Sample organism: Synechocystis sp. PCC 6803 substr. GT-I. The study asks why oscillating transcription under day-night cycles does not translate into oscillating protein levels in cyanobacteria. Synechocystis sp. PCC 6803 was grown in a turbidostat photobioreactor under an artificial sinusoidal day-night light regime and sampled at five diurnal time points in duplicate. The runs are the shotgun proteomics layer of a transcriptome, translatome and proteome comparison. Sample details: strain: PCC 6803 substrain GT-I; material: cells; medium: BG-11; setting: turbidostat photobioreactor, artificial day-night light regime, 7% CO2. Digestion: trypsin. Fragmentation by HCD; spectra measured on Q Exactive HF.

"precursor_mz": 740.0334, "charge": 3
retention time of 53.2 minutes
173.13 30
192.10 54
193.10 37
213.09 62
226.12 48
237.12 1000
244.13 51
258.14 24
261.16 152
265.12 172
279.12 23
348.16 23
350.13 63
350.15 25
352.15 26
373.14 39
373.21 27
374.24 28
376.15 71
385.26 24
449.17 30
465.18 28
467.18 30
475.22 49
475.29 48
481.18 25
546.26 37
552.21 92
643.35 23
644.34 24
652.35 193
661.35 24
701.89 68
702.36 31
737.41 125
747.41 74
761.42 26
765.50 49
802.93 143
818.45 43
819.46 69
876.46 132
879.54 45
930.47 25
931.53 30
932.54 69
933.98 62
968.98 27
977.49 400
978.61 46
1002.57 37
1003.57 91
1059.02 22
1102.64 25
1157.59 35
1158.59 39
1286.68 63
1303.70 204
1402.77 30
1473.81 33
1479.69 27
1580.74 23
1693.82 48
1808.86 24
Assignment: TYSDFMAVPIRFEGETLNK
Reliability: 0.99
Modified residues: none; Molecular formula: C100H152N24O31S; Calculated mass: 2217.0776 Da; Precursor error: +0.3 ppm; Intensity explained: 68%; Bonds covered: 12 of 18; Source protein: Heat shock protein (htpG, P74702); Precursor neutral mass: 2217.078 Da
Peak annotations: [(237.12, "a2"), (244.13, "y2-NH3"), (261.16, "y2"), (265.12, "b2"), (279.12, "FM internal"), (350.13, "SDF internal"), (350.15, "FMA internal"), (352.15, "b3"), (374.24, "y3"), (449.17, "b4-H2O"), (465.18, "DFMA internal"), (467.18, "b4"), (475.29, "y4"), (481.18, "SDFM internal"), (643.35, "PIRFE internal"), (652.35, "y11++"), (661.35, "y6"), (701.89, "y12++"), (737.41, "y13++"), (802.93, "y14++"), (876.46, "y15++"), (933.98, "y16++"), (968.98, "y17-NH3++"), (977.49, "y17++"), (1059.02, "y18++"), (1286.68, "y11-NH3"), (1303.70, "y11"), (1402.77, "y12"), (1473.81, "y13")]